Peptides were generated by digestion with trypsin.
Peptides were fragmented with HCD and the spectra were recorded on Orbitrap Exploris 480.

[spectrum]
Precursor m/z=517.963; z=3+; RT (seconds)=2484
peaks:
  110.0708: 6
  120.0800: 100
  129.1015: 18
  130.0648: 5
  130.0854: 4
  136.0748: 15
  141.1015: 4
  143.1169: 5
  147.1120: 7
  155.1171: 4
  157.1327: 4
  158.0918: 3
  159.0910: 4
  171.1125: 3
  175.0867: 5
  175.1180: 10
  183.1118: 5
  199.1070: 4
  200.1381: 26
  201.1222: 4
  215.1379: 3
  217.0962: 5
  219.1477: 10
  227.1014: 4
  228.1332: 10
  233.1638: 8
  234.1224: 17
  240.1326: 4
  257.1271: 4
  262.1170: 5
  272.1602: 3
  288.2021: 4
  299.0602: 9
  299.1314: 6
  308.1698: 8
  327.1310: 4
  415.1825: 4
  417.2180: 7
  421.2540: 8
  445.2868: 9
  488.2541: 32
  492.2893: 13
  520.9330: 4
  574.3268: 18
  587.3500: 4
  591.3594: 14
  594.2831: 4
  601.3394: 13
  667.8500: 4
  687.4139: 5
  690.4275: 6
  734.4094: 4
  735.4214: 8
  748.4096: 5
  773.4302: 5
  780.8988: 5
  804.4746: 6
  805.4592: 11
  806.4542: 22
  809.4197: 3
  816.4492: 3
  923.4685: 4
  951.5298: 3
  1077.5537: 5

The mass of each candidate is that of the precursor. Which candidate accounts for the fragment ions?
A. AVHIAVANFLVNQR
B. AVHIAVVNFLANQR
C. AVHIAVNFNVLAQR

AVHIAVVNFLANQR, candidate B. Count of matched b and y ions: 7 for A, 13 for B and 6 for C.

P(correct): 0.99
Matched peaks: F immonium = 120.0800; y4 = 488.2541; b6 = 591.3594; y5 = 601.3394; b5 = 492.2893; y1 = 175.1180; b4 = 421.2540; b3 = 308.1698; y3 = 417.2180; H immonium = 110.0708; b8 = 804.4746; b7 = 690.4275; y6 = 748.4096; a2 = 143.1169; y1-NH3 = 158.0918; b2 = 171.1125; b9 = 951.5298
Another precursor seems to contribute: NFVFPEKEFNELEAARK (4+, m/z 517.77): y1 = 147.1120; b2 = 262.1170; y4 = 445.2868; y5 = 574.3268; y6 = 687.4139; y7 = 816.4492